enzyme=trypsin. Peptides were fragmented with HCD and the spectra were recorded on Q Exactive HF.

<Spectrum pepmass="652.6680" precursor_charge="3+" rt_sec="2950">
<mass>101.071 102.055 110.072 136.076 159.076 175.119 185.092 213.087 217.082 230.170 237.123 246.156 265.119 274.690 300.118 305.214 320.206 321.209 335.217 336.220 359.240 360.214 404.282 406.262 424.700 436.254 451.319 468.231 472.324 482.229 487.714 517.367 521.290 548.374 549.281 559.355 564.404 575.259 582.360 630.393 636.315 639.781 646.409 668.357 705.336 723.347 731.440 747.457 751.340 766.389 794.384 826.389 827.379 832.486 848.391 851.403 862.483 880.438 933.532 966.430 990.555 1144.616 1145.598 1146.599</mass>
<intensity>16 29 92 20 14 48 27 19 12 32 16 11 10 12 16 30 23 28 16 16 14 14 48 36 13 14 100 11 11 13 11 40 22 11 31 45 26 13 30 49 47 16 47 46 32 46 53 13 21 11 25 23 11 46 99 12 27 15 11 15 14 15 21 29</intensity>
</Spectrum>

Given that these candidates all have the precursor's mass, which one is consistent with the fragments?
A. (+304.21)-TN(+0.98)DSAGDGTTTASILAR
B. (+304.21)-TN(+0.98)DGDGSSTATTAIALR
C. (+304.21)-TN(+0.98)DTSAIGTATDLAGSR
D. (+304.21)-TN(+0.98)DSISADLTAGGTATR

(+304.21)-TN(+0.98)DSAGDGTTTASILAR, candidate A.

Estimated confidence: near certain
Peak annotations: 175.12 (y1+) | 246.16 (y2+) | 359.24 (y3+) | 472.32 (y4+) | 559.36 (y5+) | 630.39 (y6+) | 731.44 (y7+) | 832.49 (y8+) | 933.53 (y9+) | 990.56 (y10+) | 406.26 (b1+) | 521.29 (b2+) | 636.32 (b3+) | 723.35 (b4+) | 794.38 (b5+) | 851.40 (b6+) | 966.43 (b7+) | 705.34 (b4-H2O+) | 766.39 (a5+) | 305.21 (intact tag)